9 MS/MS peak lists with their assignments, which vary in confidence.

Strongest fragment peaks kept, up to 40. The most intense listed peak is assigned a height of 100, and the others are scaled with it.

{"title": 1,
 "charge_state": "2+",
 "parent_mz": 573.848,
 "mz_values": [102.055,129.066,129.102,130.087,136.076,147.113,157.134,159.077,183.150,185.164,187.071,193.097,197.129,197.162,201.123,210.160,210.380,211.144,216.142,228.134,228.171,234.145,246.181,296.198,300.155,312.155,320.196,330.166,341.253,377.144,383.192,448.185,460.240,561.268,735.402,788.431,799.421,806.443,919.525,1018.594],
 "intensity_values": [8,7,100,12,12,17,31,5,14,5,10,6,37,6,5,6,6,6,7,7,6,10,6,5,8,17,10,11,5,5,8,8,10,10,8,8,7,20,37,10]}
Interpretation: KVIAFNDIVK
ID confidence: 0.99
PTMs: none
Source protein: Glutamate--tRNA ligase (gltX, P22250)
Measured neutral mass: 1145.681 Da
Specificity: one end was not made by the enzyme
Peak labels: 129.102 [y1-H2O+], 919.525 [y8+], 806.443 [y7+], 147.113 [y1+], 130.087 [y1-NH3+], 1018.594 [y9+], 448.185 [internal AFND], 735.402 [y6+], 788.431 [b7+], 210.160 [b2-H2O+], 246.181 [y2+], 228.171 [b2+], 211.144 [b2-NH3+], 341.253 [b3+], 377.144 [internal FND]

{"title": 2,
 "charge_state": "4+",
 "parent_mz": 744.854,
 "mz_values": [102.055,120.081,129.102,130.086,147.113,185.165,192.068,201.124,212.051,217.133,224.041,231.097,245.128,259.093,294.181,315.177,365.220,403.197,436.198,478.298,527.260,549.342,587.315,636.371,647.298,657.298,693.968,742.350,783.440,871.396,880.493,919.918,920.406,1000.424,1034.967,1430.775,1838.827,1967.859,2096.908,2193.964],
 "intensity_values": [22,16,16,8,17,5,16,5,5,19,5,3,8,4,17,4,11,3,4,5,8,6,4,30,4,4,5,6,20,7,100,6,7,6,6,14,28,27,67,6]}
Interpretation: GTRPDTNEEIE(me)RHSSDEEPFSALAFK
ID confidence: 0.35
Other candidates: GTRPDTNEEIER(me)HSSDEEPFSALAFK - 0.30; GTRPDTNEEIERHSSD(me)EEPFSALAFK - 0.20
Too few site-determining ions to place the modification firmly.
Measured neutral mass: 2975.387 Da
Peak labels (top candidate): 880.493 [y8+], 2096.908 [b18+], 636.371 [y6+], 1838.827 [b16+], 1967.859 [b17+], 102.055 [immonium E], 783.440 [y7+], 217.133 [internal PF-CO], 147.113 [y1+], 294.181 [y2+], 120.081 [immonium F], 129.102 [y1-H2O+], 365.220 [y3+], 527.260 [b5+], 245.128 [internal PF], 130.086 [y1-NH3+], 871.396 [b8+], 549.342 [y5+], 742.350 [b7+], 1000.424 [b9+], 919.918 [b16++], 2193.964 [b19+], 478.298 [y4+], 436.198 [b8++], 315.177 [b3+], 259.093 [internal EE], 587.315 [internal PFSALA], 403.197 [internal PFSA], 231.097 [internal EE-CO]

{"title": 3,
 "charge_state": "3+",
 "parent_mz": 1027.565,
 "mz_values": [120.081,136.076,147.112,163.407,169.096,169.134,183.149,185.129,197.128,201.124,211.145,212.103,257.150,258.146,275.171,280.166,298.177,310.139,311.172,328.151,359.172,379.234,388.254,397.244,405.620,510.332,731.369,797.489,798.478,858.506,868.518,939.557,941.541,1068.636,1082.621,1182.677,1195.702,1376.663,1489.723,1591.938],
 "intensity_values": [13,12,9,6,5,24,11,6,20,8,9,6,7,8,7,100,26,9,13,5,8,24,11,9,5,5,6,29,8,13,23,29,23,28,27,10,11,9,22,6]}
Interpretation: IGMTQVFAENGDLIPVTVIE(me)AAPNVVLQK
ID confidence: 0.40
Measured neutral mass: 3079.673 Da
Peak labels: 280.166 [internal PVT-H2O], 797.489 [y7+], 939.557 [y9+], 1082.621 [y10+], 298.177 [internal PVT], 868.518 [y8+], 1489.723 [b14+], 311.172 [internal PNV], 120.081 [immonium F], 1195.702 [y11+], 388.254 [y3+], 397.244 [internal PVTV], 1376.663 [b13+], 147.112 [y1+], 258.146 [y2-NH3+], 275.171 [y2+], 1591.938 [y15+]

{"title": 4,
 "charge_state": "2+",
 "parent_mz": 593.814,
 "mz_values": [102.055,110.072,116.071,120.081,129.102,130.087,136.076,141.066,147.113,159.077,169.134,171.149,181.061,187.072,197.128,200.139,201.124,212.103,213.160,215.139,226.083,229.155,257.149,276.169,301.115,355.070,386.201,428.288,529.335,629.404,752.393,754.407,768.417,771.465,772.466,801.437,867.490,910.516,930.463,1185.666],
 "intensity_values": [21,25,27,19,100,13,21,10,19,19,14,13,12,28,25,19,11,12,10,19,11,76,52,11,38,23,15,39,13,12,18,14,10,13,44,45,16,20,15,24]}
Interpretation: LE(me)EPDLTVEK
ID confidence: 0.40
Measured neutral mass: 1185.613 Da
Peak labels: 129.102 [y1-H2O+], 229.155 [a2+], 257.149 [b2+], 801.437 [y7+], 102.055 [immonium E], 147.113 [y1+], 930.463 [y8+], 130.087 [y1-NH3+]

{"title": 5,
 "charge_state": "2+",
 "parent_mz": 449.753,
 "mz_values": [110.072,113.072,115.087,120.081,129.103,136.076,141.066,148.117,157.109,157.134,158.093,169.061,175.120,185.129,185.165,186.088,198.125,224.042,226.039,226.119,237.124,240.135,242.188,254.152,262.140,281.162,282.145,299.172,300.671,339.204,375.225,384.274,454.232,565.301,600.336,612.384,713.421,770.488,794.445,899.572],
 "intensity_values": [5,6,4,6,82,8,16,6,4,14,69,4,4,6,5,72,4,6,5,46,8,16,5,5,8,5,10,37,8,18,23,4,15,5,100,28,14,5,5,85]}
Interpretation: NAIPQIDK
ID confidence: 0.90
PTMs: none
Source protein: Aspartate-semialdehyde dehydrogenase (asd, Q04797)
Measured neutral mass: 897.491 Da
Specificity: one end was not made by the enzyme
Peak labels: 600.336 [y5+], 129.103 [y1-H2O+], 186.088 [b2+], 158.093 [a2+], 226.119 [internal PQ], 299.172 [b3+], 375.225 [y3+], 339.204 [internal IPQ], 454.232 [internal PQID], 157.134 [internal AI-CO], 713.421 [y6+], 282.145 [b3-NH3+], 300.671 [y5++], 262.140 [y2+], 185.129 [internal AI], 281.162 [b3-H2O+], 169.061 [b2-NH3+], 198.125 [internal PQ-CO]

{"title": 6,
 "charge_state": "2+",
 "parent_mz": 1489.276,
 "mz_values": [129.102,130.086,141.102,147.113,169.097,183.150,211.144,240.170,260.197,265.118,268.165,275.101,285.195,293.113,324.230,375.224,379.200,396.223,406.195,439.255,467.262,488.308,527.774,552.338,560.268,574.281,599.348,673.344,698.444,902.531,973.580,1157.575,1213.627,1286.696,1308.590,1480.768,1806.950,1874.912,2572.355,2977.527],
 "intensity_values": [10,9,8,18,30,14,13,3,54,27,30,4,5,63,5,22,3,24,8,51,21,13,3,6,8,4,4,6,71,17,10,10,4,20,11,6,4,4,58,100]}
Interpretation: EYIPAVQAGLEDALENGVLAGFPLIDIK with a sodium ion in place of a proton (+21.982 Da) (unlocalised)
ID confidence: 0.40
Measured neutral mass: 2976.537 Da
Peak labels: 698.444 [y6+], 293.113 [b2+], 2572.355 [y25+], 260.197 [y2+], 439.255 [internal PLID], 268.165 [internal PAV], 169.097 [internal PA], 265.118 [a2+], 396.223 [internal PAVQ], 375.224 [y3+], 467.262 [internal PAVQA], 1286.696 [y25++], 147.113 [y1+], 902.531 [y8+], 183.150 [internal IP-CO], 211.144 [internal IP], 488.308 [y4+], 1308.590 [b12+], 129.102 [y1-H2O+], 973.580 [y9+], 130.086 [y1-NH3+], 406.195 [b3+], 141.102 [internal PA-CO], 552.338 [internal PLIDI], 1480.768 [precursor-NH3++], 673.344 [b6+], 324.230 [internal PLI], 1806.950 [y17+], 275.101 [b2-H2O+], 574.281 [b5+]

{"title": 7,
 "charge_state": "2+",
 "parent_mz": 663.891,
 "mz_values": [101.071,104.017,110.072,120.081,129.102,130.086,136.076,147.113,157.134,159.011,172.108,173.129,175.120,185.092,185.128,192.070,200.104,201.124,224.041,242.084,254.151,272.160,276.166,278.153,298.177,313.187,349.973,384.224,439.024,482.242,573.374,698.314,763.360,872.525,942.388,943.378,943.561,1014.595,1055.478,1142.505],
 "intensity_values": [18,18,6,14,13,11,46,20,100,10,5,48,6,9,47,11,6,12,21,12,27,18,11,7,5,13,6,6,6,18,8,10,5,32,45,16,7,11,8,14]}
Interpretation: ALQAAGLE(me)VTAIR
ID confidence: 0.25
Other candidates: ALQAAGLEVTAIR(me) - 0.10
Too few site-determining ions to place the modification firmly.
Measured neutral mass: 1325.767 Da
Peak labels (top candidate): 157.134 [a2+], 185.128 [b2+], 872.525 [y8+], 254.151 [internal VTA-H2O], 272.160 [internal VTA], 101.071 [immonium Q], 313.187 [b3+], 1014.595 [y10+], 943.561 [y9+], 200.104 [internal AAG], 175.120 [y1+], 384.224 [b4+]

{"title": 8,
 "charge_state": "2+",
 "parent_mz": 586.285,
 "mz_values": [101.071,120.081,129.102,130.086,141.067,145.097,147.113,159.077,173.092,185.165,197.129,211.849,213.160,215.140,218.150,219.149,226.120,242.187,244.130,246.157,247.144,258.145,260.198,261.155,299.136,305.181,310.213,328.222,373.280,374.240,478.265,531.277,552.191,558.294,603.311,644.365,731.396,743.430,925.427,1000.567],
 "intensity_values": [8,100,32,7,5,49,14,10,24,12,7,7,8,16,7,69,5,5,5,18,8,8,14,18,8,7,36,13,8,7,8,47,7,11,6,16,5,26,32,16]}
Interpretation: FVGDTDYINK
ID confidence: 0.80
Measured neutral mass: 1170.555 Da
Peak labels: 120.081 [immonium F], 219.149 [a2+], 925.427 [y8+], 129.102 [y1-H2O+], 261.155 [y2+], 147.113 [y1+], 247.144 [b2+], 130.086 [y1-NH3+], 374.240 [y3+], 244.130 [y2-NH3+]

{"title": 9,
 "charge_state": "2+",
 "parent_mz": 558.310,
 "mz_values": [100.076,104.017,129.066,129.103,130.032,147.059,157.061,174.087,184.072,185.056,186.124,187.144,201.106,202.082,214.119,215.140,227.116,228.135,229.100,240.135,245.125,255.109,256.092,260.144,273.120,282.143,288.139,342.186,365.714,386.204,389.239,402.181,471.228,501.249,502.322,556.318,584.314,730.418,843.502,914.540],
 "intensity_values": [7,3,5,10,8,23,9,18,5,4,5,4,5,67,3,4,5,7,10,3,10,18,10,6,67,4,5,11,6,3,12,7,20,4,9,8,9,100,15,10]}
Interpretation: no peptide assigned
Measured neutral mass: 1114.605 Da

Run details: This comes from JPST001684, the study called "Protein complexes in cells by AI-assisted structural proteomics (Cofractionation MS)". The biological material was derived from Bacillus subtilis subsp. subtilis str. 168. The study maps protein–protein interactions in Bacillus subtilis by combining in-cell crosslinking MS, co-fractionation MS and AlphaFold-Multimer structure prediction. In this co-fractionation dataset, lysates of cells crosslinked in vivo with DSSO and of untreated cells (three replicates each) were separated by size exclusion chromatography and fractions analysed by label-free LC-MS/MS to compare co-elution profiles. Proteins were digested with trypsin. Measurements were performed with Q Exactive as the instrument.